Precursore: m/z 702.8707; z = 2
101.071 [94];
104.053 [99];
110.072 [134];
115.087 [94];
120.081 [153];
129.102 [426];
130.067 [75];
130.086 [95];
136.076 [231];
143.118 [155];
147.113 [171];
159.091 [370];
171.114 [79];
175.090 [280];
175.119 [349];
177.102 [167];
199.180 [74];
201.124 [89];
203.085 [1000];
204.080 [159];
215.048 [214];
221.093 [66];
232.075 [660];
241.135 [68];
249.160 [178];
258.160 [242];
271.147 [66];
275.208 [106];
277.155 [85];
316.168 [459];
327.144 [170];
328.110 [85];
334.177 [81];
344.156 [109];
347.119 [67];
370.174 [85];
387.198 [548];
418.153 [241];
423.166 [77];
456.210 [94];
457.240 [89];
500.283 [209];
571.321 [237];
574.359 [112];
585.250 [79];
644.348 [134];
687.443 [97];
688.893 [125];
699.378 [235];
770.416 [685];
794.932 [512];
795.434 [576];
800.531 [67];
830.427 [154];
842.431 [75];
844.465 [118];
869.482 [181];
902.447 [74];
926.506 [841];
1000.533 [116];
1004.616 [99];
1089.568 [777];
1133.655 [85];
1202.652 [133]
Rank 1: MAIYGVAQALPDR
Posterior probability: 99%
Modified residues: none
Calculated mass: 1403.7231 Da
Precursor mass error: +2.7 ppm
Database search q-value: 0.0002
Source protein: sphinganine-1-phosphate aldolase (PSYICH_LOCUS7187, A0A9P0CQL3)
Residues: 513-525
Stretches of unproven order: M1-A2, P11-D12
Ions assigned: 101.071 [immonium Q], 104.053 [immonium M], 136.076 [immonium Y], 143.118 [internal VA-CO], 171.114 [internal VA], 175.090 [a2], 175.119 [y1], 203.085 [b2], 221.093 [internal YG], 249.160 [internal IY-CO], 277.155 [internal IY], 316.168 [b3], 334.177 [internal IYG], 370.174 [y3-NH3], 387.198 [y3], 500.283 [y4], 571.321 [y5], 699.378 [y6], 770.416 [y7], 869.482 [y8], 926.506 [y9], 1000.533 [b10-H2O], 1089.568 [y10], 1202.652 [y11]

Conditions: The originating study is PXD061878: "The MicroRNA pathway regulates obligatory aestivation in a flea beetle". This sample is of Psylliodes chrysocephalus origin. Experimental condition: material: whole body, adult females (pool of 4). The sample was digested using trypsin. Which instrument and fragmentation? Q Exactive and HCD.